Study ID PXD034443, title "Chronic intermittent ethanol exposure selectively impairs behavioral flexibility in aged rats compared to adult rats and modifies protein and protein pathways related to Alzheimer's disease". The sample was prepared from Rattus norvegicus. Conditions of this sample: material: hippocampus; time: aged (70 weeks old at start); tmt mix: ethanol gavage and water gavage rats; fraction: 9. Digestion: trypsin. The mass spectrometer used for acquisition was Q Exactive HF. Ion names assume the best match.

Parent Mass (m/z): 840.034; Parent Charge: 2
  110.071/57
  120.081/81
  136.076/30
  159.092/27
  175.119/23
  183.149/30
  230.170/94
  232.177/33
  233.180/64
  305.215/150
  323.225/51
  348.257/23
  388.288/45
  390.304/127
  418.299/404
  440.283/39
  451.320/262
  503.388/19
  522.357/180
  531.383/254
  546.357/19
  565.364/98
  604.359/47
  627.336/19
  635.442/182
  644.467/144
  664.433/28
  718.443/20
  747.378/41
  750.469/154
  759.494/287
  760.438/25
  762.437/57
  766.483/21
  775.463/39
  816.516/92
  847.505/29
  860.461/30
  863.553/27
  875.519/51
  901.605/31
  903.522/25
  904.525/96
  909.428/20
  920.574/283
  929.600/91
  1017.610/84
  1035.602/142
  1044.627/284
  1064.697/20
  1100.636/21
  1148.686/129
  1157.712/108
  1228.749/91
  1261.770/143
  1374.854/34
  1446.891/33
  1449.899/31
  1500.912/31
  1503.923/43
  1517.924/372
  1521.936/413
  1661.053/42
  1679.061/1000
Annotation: y1 = 451.320 | y2 = 522.357 | y3 = 635.442 | y4 = 750.469 | y5 = 863.553 | y6 = 920.574 | y7 = 1035.602 | y8 = 1148.686 | y9 = 1261.770 | b1 = 418.299 | b2 = 531.383 | b3 = 644.467 | b4 = 759.494 | b5 = 816.516 | b6 = 929.600 | b7 = 1044.627 | b8 = 1157.712 | b9 = 1228.749 | a1 = 390.304 | a2 = 503.388 | a6 = 901.605 | p = 1679.061 | cleaved tag = 305.215
Candidate sequences: {"[TMTpro]-IIIDGIDIAK[TMTpro]": "99%"}
PTMs: a TMTpro tag on the N-terminus and a TMTpro tag on K10
Elemental formula: C65[13C]14H137N13[15N]4O21
Backbone bonds with an ion: 9 of 9
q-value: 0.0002
Protein: ATP-binding cassette sub-family C member 8 (Abcc8, Q09429)
Location: 1403-1412
Measured neutral mass: 1678.053 Da